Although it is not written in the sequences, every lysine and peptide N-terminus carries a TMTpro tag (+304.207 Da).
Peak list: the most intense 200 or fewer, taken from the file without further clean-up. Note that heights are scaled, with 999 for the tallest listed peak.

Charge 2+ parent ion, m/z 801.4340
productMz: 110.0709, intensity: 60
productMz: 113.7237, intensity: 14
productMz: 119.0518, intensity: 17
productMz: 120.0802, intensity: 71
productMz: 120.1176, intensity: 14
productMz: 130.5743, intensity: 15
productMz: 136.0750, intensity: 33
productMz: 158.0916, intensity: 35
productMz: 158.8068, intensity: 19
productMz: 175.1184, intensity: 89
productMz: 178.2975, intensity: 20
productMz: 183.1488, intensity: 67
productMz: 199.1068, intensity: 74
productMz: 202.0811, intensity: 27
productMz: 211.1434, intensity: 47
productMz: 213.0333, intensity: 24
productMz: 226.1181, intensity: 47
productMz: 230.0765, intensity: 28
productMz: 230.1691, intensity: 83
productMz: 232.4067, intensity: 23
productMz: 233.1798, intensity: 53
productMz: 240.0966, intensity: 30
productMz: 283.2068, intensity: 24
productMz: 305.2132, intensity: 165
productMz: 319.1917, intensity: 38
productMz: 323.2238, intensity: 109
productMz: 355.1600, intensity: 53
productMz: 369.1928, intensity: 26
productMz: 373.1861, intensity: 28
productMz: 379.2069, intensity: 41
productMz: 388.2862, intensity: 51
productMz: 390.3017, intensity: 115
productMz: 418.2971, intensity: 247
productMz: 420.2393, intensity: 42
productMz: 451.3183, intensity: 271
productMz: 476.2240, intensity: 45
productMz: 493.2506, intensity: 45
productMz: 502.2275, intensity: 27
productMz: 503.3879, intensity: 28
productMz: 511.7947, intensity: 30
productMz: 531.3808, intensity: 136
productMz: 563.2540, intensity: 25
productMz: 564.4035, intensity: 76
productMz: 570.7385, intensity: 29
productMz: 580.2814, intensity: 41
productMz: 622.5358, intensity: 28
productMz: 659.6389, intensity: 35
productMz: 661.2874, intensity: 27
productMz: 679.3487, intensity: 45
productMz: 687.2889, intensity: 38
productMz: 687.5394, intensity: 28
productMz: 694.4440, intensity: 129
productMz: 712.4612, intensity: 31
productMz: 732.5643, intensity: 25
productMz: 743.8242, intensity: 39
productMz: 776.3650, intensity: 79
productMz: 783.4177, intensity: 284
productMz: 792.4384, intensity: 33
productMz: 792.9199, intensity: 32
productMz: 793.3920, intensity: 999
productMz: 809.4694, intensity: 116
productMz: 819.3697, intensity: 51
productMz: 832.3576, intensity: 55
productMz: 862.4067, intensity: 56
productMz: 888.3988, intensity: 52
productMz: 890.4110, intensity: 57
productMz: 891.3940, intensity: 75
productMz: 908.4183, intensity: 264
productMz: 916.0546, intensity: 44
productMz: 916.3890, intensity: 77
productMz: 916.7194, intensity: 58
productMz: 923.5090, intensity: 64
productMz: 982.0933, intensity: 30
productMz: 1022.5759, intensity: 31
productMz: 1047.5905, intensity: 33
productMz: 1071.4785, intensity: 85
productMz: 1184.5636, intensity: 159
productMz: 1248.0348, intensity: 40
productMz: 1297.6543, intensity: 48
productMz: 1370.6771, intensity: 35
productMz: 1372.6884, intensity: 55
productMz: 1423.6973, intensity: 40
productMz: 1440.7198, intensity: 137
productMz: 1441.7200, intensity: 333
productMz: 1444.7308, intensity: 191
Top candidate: LLYN[Deamidated]NVSNFGR - confident
Modified residues: deamidation on N4 | Molecular formula: C66[13C]7H113N17[15N]2O21 | Precursor mass error: +0.0 ppm | Cleavages seen: 9 of 10 | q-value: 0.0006 | Observed mass: 1600.853 Da
Assigned peaks:
  793.3920 y7
  908.4183 y8
  418.2971 b1
  305.2132 tag ion
  1184.5636 y10
  531.3808 b2
  694.4440 b3
  809.4694 b4
  390.3017 a1
  175.1184 y1
  1071.4785 y9
  776.3650 y7-NH3
  891.3940 y8-NH3
  120.0802 immonium F
  923.5090 b5
  890.4110 y8-H2O
  493.2506 y4
  476.2240 y4-NH3
  679.3487 y6
  580.2814 y5
  379.2069 y3
  158.0916 y1-NH3
  136.0750 immonium Y
  792.9199 precursor-NH3++
  1022.5759 b6
  503.3879 a2
  230.0765 int. N[Deamidated]N
  202.0811 int. SN
  563.2540 y5-NH3

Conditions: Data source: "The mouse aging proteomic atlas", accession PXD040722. The sample was prepared from Mus musculus. Recorded for this sample: strain: C57BL/6J; genotype: wild type; mixed in run: ages 6, 15, 24 and 30 months. The proteins had been digested by trypsin. Measurements were performed with Orbitrap Fusion Lumos as the instrument.